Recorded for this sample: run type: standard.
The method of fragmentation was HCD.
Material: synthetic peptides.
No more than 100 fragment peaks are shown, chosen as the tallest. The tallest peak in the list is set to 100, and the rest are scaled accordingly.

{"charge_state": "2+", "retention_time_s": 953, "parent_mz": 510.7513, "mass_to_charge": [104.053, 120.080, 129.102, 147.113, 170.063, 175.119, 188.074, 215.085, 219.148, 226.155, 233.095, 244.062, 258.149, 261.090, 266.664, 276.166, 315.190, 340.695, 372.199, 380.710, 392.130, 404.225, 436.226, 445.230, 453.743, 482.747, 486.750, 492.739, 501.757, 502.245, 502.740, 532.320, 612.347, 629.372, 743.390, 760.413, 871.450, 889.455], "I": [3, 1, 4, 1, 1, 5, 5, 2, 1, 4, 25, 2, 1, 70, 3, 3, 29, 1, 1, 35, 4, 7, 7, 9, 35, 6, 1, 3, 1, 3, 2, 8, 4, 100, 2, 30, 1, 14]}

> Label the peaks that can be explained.
y1 +R 175.119 | y2 +T 276.166 | y3 +Q 404.225 | y4 +K 532.320 | y4 2+ 266.664 | y5 +P 629.372 | y5 2+ 315.190 | y6 +M 760.413 | y6 2+ 380.710 | y7 +E 889.455 | y7 2+ 445.230 | b2 +ME 261.090 | b3 +M 392.130 | y4-NH3 2+ 258.149 | y5-NH3 612.347 | y6-NH3 743.390 | y6-NH3 2+ 372.199 | y7-H2O 871.450 | y7-H2O 2+ 436.226 | a2 233.095 | internal PK 226.155 | M immonium 104.053

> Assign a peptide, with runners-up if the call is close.
MEMPKQTR (99%)

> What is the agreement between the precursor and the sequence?
We calculate m/z 510.7519, so the error is -1.1 ppm.

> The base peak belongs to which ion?
What appears at m/z 629.372 is y5, namely the last 5 residues (PKQTR), charge 1+.

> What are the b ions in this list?
b2 and b3.